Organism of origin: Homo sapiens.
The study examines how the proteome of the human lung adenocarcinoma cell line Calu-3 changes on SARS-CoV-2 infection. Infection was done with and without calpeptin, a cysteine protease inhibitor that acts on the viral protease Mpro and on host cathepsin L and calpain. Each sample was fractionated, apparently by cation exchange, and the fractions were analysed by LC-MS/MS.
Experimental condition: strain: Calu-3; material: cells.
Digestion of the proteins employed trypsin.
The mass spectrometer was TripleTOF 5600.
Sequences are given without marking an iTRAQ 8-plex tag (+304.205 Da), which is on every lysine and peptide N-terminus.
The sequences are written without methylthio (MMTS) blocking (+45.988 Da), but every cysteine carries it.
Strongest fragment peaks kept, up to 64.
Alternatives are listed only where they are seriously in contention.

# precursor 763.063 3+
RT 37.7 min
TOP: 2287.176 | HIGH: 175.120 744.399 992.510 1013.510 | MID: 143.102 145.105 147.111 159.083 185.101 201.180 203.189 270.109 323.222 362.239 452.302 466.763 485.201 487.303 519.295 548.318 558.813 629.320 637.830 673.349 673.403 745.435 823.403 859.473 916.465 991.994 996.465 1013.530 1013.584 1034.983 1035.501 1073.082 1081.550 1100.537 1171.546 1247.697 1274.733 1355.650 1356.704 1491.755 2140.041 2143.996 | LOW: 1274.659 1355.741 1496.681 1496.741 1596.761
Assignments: 175.120 (y1); 487.303 (y4); 744.399 (y7); 916.465 (y9); 1013.510 (y10); 1100.537 (y11); 1355.650 (y14); 362.239 (b1); 548.318 (b2); 466.763 (b5 2+); 558.813 (b7 2+); 1274.659 (b9); 996.465 (y10-NH3); 629.320 (b9-NH3 2+); 991.994 (b17-NH3 2+); 2287.176 (precursor); 270.109 (int. PGD)
Matches:
1) GWLRDPSASPGDAGEQAIR | confident
Bonds covered: 10 of 18 | Protein match: Vinculin (VCL, P18206) | Species: Homo sapiens | Order not shown by the fragments: L3-D5, P6-S7, G11-D12, A13-E15, Q16-I18